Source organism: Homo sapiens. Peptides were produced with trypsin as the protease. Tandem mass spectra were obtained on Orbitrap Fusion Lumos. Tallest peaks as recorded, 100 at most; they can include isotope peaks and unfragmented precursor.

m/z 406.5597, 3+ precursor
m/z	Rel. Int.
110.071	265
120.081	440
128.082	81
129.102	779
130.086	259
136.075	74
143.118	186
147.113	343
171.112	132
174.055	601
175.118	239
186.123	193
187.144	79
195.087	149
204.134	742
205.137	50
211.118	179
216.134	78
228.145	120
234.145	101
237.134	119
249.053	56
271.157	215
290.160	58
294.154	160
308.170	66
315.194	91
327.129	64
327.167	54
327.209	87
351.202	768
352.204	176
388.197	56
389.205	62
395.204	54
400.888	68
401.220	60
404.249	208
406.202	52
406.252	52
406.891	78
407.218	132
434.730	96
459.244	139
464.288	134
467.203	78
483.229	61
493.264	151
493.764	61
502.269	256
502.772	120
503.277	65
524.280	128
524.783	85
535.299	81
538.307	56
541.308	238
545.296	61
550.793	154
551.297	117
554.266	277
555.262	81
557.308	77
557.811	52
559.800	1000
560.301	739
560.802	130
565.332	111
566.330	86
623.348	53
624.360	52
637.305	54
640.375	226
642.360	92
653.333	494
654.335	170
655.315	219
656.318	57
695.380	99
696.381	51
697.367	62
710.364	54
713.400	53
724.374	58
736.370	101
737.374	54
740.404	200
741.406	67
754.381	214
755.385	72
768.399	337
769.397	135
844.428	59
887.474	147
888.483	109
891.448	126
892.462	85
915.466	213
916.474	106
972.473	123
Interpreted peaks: 147.113 is y1, 204.134 is y2, 351.202 is y3, 464.288 is y4, 565.332 is y5, 891.448 is y9, 524.280 is y10 2+, 559.800 is y11 2+, 171.112 is b2, 327.209 is b3, 538.307 is b6, 653.333 is b7, 327.167 is b7 2+, 754.381 is b8, 129.102 is y1-H2O, 130.086 is y1-NH3, 186.123 is y2-H2O, 550.793 is y11-H2O 2+, 736.370 is b8-H2O, 143.118 is a2, 327.129 is PGGD internal, 120.081 is imm F, 205.137 is y2 isotope, 352.204 is y3 isotope, 524.783 is y10 2+ isotope, 551.297 is y11-H2O 2+ isotope, 560.301 is y11 2+ isotope, 560.802 is y11 2+ 2nd isotope, 566.330 is y5 isotope, 654.335 is b7 isotope, 737.374 is b8-H2O isotope, 755.385 is b8 isotope
Suggested sequence: VARPGGDTIFGK (0.99)
Elemental formula: C54H88N16O16; Calculated monoisotopic mass: 1216.6564 Da; Bond coverage: 9 of 11; Species: Homo sapiens; Observed mass: 1216.657 Da; Cleavage: one end was not made by the enzyme; Stretches of unproven order: P4-G6